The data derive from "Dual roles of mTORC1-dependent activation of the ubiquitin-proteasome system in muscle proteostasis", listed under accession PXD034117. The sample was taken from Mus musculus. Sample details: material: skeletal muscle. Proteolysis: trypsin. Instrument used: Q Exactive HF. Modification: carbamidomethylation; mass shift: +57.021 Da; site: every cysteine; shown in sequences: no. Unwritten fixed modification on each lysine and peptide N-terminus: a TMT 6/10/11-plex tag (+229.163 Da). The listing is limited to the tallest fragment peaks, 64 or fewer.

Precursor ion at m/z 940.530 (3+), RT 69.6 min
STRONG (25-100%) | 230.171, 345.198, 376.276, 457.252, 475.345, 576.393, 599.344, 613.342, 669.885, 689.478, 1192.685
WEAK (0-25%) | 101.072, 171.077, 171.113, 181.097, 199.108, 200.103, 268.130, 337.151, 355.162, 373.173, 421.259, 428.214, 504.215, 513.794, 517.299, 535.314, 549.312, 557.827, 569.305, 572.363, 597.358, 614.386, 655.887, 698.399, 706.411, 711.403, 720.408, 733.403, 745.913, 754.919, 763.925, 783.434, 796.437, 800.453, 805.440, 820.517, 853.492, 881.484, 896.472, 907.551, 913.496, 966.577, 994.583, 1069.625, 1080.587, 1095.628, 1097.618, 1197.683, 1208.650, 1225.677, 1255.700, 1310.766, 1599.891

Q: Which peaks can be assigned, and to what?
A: y(1) +K 376.276, y(2) +V 475.345, y(3) +T 576.393, y(4) +L 689.478, y(5) +M 820.517, y(6) +S 907.551, y(7) +S 994.583, y(8) +T 1095.628, y(9) +P 1192.685, b(1) +D 345.198, b(3) +IR 614.386, b(6) +PSD 913.496, b(6)^2+ 457.252, b(7)^2+ +I 513.794, b(8) +A 1097.618, b(8)^2+ 549.312, b(9) +Q 1225.677, b(9)^2+ 613.342, b(10)^2+ +I 669.885, b(11)^2+ +T 720.408, b(12)^2+ +S 763.925, b(3)-NH3 597.358, b(6)-NH3 896.472, b(8)-NH3 1080.587, b(9)-NH3 1208.650, b(11)-H2O^2+ 711.403, b(12)-H2O^2+ 754.919, b(13)-H2O^2+ 805.440, a(8) 1069.625, a(9) 1197.683, int TP-CO 171.113, int TP-H2O 181.097, int TP 199.108, int AQ 200.103, int PTSS 373.173, int DIAQ 428.214, int PTSSM 504.215, imm(Q) 101.072, tag ion 230.171

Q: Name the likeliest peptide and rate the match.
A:
1) DIRPSDIAQITSTPTSSMLTVK: very strong

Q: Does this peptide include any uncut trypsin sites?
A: None were missed.

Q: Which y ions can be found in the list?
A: y1, y2, y3, y4, y5, y6, y7, y8 and y9.

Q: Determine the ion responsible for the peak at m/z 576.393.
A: The annotation at m/z 576.393 is y(3), which stands for the last 3 residues (TVK), charge 1+.